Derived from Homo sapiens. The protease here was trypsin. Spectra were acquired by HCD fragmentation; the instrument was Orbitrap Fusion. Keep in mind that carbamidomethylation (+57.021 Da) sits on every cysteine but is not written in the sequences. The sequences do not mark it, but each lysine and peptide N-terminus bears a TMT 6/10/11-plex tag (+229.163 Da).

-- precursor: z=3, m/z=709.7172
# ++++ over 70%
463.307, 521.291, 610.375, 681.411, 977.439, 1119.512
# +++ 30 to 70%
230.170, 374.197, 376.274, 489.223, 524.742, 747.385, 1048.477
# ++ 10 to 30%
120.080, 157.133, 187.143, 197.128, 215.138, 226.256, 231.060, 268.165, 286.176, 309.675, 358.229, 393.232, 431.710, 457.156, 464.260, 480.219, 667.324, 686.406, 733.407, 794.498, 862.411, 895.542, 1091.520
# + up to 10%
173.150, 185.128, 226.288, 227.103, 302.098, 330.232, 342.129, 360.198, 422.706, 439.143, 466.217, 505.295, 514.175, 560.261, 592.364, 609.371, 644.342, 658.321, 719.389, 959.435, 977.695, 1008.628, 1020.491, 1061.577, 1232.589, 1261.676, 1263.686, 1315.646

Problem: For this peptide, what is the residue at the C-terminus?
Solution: K, that is, lysine.

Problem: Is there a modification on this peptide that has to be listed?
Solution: No.

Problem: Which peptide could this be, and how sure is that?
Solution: YAGPEDDAAITLAFSK 0.99

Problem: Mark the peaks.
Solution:
y3 610.375
b9 1119.512
y4 681.411
y2 463.307
b7 977.439
b3 521.291
y1 376.274
b8 1048.477
whole tag 230.170
b5 747.385
int IT 215.138
y6 895.542
y5 794.498
b6 862.411
b1 393.232
int IT-CO 187.143
int IT-H2O 197.128
int AIT-H2O 268.165
int AI-CO 157.133
a9 1091.520
int PEDD 457.156
imm F 120.080
int AIT 286.176
int DD 231.060
int DDA 302.098
int PED 342.129
b10 1232.589
int AI 185.128
a5 719.389
b7-H2O 959.435
y7 1008.628
int PE 227.103
y3-H2O 592.364